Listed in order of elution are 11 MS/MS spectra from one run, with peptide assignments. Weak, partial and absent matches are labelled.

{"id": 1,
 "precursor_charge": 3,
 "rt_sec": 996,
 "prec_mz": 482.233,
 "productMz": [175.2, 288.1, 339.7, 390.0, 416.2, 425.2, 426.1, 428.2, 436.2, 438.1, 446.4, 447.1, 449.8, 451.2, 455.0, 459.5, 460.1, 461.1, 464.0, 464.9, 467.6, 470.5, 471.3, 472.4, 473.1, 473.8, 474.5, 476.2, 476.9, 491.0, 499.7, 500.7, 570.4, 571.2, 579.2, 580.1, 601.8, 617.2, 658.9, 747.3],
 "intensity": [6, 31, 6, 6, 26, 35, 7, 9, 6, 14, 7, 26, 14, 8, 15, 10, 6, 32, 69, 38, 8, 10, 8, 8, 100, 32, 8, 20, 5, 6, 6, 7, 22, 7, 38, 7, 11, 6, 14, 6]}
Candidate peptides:
1. KNHEEEM(ox)KDLR (prob. 70%)
Observed mass: 1443.677 Da
Annotation:
m/z 175.2: y1
m/z 288.1: y2
m/z 339.7: y5^2+
m/z 601.8: y9^2+
m/z 658.9: y10^2+
m/z 579.2: b9^2+
m/z 570.4: b9-H2O^2+
m/z 476.2: p-H2O^3+

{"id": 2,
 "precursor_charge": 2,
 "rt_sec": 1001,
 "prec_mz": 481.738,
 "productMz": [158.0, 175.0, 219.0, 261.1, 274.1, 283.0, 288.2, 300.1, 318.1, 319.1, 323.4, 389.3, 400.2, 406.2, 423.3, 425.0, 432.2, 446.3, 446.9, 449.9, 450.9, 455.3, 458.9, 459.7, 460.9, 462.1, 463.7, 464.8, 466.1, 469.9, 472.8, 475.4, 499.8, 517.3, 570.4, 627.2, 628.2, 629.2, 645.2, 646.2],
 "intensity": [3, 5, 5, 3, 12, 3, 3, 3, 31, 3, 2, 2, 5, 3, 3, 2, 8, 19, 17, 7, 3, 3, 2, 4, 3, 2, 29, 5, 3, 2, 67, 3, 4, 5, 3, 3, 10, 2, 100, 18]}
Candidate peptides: unknown
Observed mass: 961.461 Da

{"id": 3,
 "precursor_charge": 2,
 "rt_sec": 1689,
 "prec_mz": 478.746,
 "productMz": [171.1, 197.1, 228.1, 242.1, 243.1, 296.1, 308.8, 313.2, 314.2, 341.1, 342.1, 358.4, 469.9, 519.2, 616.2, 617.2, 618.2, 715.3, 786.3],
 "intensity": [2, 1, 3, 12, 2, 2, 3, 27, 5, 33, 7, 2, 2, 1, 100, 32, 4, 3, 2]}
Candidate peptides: unidentified
Observed mass: 955.477 Da

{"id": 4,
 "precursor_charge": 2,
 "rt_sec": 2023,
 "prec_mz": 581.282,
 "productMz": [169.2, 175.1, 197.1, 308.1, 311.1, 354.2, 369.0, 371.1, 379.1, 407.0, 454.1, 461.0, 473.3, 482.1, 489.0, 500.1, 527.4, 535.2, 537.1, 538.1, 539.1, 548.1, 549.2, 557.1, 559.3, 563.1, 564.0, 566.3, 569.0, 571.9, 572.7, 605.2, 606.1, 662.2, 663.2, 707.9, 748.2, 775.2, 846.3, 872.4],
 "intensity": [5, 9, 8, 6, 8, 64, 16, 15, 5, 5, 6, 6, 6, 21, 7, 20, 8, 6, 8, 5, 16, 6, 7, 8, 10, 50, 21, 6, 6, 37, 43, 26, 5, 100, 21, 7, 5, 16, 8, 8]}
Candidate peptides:
1. EGEALGPVM(ox)SR (prob. 90%)
Formula: C47H80N14O18S; Matched intensity: 49%; Observed mass: 1160.549 Da
Annotation:
m/z 175.1: y1
m/z 605.2: y5
m/z 662.2: y6
m/z 775.2: y7
m/z 846.3: y8
m/z 500.1: b5
m/z 557.1: b6
m/z 369.0: b4-H2O
m/z 482.1: b5-H2O
m/z 539.1: b6-H2O
m/z 872.4: a9
m/z 571.9: p-H2O^2+
m/z 606.1: y5 M+1
m/z 663.2: y6 M+1

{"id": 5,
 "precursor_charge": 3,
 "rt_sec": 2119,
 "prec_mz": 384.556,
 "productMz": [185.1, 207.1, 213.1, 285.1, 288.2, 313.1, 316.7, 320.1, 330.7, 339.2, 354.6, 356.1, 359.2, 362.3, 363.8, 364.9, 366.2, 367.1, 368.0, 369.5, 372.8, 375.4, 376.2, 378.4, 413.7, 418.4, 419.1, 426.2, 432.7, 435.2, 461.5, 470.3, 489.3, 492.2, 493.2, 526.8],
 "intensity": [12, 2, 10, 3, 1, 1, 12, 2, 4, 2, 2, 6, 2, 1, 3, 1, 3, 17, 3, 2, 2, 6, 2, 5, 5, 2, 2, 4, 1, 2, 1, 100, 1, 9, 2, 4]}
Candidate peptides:
1. LPNTPQVNLR (prob. 30%)
Observed mass: 1150.646 Da
Annotation:
m/z 363.8: y6^2+
m/z 426.2: b4

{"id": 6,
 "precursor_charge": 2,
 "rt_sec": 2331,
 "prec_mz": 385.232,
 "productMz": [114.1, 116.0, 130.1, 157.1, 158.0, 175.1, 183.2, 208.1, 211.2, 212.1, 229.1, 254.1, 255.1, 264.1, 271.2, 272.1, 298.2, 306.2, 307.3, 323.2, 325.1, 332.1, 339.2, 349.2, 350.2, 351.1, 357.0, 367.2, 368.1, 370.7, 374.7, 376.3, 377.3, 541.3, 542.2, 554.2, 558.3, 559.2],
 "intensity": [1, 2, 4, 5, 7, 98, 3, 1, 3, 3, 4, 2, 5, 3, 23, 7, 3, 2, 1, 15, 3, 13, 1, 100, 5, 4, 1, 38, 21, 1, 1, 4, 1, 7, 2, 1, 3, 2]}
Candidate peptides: unassigned
Observed mass: 768.449 Da

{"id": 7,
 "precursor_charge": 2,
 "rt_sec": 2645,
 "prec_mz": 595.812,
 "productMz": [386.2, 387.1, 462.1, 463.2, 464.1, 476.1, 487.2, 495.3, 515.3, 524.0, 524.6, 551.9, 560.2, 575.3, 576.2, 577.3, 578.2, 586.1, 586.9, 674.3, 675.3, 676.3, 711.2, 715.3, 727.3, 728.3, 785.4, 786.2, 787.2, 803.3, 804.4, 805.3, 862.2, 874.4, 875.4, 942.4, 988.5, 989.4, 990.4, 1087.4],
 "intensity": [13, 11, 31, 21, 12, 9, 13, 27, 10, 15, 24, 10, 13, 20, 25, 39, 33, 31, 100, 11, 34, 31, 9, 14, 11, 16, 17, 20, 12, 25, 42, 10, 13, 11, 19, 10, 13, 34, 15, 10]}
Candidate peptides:
1. ISQFIDSPQR (prob. 65%)
Observed mass: 1189.609 Da
Annotation:
m/z 487.2: y4
m/z 715.3: y6
m/z 862.2: y7
m/z 476.1: b4
m/z 586.9: p-H2O^2+

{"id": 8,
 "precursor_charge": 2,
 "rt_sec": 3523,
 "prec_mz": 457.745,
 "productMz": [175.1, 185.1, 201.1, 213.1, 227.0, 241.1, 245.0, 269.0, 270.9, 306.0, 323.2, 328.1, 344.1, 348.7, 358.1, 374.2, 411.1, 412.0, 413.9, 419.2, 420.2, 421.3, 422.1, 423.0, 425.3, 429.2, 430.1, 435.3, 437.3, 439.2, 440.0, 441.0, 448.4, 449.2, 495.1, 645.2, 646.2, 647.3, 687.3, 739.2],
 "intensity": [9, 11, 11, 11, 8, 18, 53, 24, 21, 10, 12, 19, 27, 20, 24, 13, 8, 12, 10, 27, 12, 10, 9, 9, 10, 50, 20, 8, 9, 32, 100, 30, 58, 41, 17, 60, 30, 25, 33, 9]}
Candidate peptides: unidentified
Observed mass: 913.475 Da

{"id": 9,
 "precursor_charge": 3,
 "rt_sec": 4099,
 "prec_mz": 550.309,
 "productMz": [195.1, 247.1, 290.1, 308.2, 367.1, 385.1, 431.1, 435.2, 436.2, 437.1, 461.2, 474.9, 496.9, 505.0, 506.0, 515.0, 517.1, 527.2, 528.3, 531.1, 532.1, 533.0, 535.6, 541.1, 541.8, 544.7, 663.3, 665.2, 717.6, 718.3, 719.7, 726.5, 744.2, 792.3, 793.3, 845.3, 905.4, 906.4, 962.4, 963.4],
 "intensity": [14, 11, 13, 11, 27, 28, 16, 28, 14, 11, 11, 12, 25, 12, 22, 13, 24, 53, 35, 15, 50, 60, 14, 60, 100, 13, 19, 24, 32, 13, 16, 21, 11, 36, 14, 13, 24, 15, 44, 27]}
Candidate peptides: no peptide assigned
Observed mass: 1647.905 Da

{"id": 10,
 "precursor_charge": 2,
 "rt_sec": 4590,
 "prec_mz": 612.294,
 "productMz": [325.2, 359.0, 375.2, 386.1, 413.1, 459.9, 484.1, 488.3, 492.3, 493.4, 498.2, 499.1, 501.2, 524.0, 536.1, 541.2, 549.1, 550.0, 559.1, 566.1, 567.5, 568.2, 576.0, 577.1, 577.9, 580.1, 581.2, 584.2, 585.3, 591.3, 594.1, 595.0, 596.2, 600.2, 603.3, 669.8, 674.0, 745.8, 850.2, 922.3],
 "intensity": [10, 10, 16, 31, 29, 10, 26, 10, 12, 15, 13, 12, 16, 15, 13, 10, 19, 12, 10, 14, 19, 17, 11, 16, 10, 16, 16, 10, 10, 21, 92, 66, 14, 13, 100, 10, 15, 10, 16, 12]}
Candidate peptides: no reliable match
Observed mass: 1222.573 Da

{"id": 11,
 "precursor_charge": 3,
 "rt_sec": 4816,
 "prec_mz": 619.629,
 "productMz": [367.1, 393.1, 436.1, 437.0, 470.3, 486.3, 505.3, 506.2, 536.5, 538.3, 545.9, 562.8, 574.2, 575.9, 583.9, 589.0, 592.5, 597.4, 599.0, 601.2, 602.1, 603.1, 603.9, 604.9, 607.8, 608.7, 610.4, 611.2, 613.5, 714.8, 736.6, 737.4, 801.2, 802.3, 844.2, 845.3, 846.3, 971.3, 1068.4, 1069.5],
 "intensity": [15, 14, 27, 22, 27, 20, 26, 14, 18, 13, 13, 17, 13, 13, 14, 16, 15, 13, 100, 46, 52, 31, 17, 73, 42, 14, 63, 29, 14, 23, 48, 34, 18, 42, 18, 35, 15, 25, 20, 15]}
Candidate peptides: unknown
Observed mass: 1855.865 Da

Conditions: The analysed material came from Escherichia coli. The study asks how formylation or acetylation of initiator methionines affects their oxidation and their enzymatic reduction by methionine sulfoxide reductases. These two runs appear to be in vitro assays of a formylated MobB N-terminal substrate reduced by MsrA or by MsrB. Sample details: method: C18 nanoLC, Orbitrap Fusion Lumos, positive mode, DDA CID. Enzyme: trypsin. Peptide fragmentation: CID. Fragment tolerance: 0.5 m/z.